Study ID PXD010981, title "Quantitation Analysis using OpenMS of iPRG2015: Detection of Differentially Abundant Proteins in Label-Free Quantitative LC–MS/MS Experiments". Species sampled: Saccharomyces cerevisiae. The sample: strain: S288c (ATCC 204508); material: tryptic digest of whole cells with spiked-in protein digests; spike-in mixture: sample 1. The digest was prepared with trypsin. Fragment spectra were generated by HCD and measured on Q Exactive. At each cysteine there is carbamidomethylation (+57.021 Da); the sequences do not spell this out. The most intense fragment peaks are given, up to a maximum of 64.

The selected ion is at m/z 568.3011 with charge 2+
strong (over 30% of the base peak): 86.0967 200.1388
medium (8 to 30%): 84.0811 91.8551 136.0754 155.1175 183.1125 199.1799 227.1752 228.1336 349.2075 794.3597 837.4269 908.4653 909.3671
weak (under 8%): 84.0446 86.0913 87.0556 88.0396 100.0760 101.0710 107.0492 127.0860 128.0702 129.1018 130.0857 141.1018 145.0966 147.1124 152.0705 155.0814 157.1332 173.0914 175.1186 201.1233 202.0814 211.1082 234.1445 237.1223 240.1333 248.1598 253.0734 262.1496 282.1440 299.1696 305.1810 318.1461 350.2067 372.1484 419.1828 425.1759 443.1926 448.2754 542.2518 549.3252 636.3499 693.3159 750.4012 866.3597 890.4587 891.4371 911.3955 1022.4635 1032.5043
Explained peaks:
m/z 200.1388: a2
m/z 86.0967: imm L/I
m/z 908.4653: y9
m/z 228.1336: b2
m/z 183.1125: int TV-H2O
m/z 837.4269: y8
m/z 349.2075: y3
m/z 84.0811: imm K-NH3
m/z 129.1018: y1-H2O
m/z 299.1696: b3
m/z 147.1124: y1
m/z 890.4587: y9-H2O
m/z 248.1598: y2
m/z 750.4012: y7
m/z 891.4371: y9-NH3
m/z 549.3252: y5
m/z 202.0814: int SN
m/z 130.0857: y1-NH3
m/z 282.1440: b3-NH3
m/z 636.3499: y6
m/z 448.2754: y4
m/z 201.1233: int TV
m/z 211.1082: b2-NH3
m/z 87.0556: a1
Proposed sequence: NIASNSTVTTK
Assignment confidence: firm
Alternatives: -
Precursor mass error: -0.4 ppm | Explained intensity: 61% | Bonds covered: 9 of 10 | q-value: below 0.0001 | Source protein: Cytoplasmic export protein 1 (CEX1, Q12453) | Position in protein: 709-719 | Organism: Saccharomyces cerevisiae | Measured neutral mass: 1134.588 Da